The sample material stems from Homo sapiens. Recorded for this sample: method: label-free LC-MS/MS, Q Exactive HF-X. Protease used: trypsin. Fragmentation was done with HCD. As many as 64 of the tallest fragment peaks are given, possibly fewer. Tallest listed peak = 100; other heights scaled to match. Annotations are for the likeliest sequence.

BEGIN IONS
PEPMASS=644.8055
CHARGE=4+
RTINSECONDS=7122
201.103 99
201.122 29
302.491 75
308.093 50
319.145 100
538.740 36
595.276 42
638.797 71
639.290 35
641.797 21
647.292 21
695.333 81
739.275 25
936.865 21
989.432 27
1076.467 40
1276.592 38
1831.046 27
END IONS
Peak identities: 201.122 -> int. SI; 538.740 -> y9++; 595.276 -> y10++; 638.797 -> y11++; 695.333 -> y12++; 989.432 -> y8; 1076.467 -> y9; 1276.592 -> y11
Putative peptide: DGVADVSIEDSVISLSGDHC(cys)IIGR, 35%